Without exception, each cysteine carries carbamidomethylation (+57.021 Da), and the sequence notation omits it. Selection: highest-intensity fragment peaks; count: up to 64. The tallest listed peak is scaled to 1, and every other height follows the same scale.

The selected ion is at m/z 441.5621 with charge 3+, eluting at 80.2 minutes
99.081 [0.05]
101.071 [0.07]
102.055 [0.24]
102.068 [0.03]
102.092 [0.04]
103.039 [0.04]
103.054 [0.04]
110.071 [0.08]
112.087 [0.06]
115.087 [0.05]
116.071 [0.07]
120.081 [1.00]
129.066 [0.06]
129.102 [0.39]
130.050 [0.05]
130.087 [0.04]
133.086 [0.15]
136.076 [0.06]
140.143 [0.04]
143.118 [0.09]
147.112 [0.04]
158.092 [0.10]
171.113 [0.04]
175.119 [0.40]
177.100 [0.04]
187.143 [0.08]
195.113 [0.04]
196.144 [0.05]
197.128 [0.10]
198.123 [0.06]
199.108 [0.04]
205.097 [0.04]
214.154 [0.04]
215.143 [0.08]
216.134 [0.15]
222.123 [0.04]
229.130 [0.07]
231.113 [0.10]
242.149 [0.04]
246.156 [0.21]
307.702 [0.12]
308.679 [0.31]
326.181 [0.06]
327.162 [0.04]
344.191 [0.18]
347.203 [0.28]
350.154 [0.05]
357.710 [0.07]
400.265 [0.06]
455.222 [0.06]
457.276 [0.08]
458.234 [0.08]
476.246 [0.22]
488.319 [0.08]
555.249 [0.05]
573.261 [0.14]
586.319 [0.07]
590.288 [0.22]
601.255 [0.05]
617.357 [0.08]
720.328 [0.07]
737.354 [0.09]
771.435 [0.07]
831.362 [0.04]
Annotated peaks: 175.119 y1 | 246.156 y2 | 347.203 y3 | 476.246 y4 | 590.288 y5 | 737.354 y6 | 216.134 b2 | 344.191 b3 | 457.276 b4 | 586.319 b5 | 158.092 y1-NH3 | 229.130 y2-NH3 | 458.234 y4-H2O | 573.261 y5-NH3 | 720.328 y6-NH3 | 198.123 b2-H2O | 199.108 b2-NH3 | 326.181 b3-H2O | 327.162 b3-NH3 | 214.154 QI-CO internal | 242.149 QI internal | 101.071 imm(Q) | 102.055 imm(E) | 112.087 imm(R-NH3) | 120.081 imm(F)
Proposed sequence: SKQIEFNETAR
Certainty: almost certain, 98%
Runners-up: none in contention
Modified residues: none
Theoretical neutral mass: 1321.6626 Da
Precursor mass error: +1.4 ppm
Bonds covered: 9 of 10
Protein: Chaperonin GroEL 1 (groEL1, A0QSS4)

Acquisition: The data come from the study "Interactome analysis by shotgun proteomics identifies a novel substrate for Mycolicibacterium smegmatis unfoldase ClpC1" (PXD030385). The sample was prepared from Mycolicibacterium smegmatis MC2 155. Sample conditions: strain: MC2155; treatment: anti-FLAG co-immunoprecipitation. The protease here was trypsin. The peptides were measured on Q Exactive.